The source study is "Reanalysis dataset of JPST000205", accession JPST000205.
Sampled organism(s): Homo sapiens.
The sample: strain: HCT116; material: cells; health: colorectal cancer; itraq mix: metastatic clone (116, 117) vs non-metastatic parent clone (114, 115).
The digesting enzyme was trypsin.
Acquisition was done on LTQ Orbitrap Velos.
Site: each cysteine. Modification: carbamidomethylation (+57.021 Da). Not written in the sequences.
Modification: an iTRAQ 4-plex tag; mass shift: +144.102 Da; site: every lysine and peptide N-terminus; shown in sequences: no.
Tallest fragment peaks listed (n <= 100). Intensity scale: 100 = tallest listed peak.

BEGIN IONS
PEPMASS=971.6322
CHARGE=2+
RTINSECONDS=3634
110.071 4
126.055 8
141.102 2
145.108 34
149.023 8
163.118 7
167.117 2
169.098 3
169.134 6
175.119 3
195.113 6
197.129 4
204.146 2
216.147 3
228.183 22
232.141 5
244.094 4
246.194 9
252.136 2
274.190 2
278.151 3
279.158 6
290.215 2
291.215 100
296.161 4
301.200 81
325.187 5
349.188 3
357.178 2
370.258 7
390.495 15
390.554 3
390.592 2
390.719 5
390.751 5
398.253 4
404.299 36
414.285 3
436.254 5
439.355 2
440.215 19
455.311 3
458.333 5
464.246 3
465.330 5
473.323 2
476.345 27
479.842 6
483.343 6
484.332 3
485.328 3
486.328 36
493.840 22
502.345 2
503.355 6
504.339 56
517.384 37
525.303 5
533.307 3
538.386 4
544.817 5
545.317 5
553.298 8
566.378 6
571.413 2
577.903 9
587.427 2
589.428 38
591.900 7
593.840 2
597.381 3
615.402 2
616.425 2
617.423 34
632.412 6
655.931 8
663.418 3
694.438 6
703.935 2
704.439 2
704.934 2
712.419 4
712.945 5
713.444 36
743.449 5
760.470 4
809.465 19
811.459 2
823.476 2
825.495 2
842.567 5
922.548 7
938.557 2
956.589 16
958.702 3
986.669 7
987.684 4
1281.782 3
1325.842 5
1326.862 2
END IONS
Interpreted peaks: y1 = 291.215 | y2 = 404.299 | y3 = 517.384 | y4 = 632.412 | y5 = 760.470 | y7 = 956.589 | y9 = 1325.842 | y9(2+) = 663.418 | b1 = 232.141 | b2 = 504.339 | b3 = 617.423 | b5 = 986.669 | b7(2+) = 591.900 | b8(2+) = 655.931 | b9(2+) = 713.444 | y1-17 = 274.190 | y5-17 = 743.449 | b2-18 = 486.328 | b9-18(2+) = 704.439 | b9-17(2+) = 704.934 | a1 = 204.146 | a2 = 476.345 | a3 = 589.428 | internal PV-28 = 169.134 | internal PV = 197.129 | internal QD = 244.094 | internal PVQ = 325.187 | internal QDL = 357.178 | internal PK = 370.258 | internal PVQD = 440.215 | internal KLP = 483.343 | internal PVQDL = 553.298 | internal PKPV = 566.378 | internal KPVQ = 597.381 | internal PKPVQ = 694.438 | internal PKPVQD = 809.465 | intact tag = 145.108
Suggested sequence: SKLPKPVQDLIK
P(correct): 0.99
Other possibilities: nothing close
Modifications: only the fixed ones; Elemental formula: C79[13C]12H160N20[15N]4O21; Theoretical neutral mass: 1941.2474 Da; Precursor mass error: +1.3 ppm; Explained intensity: 62%; Bonds covered: 9 of 11; Protein: Poly [ADP-ribose] polymerase 1 (PARP1, P09874); Taxon: Homo sapiens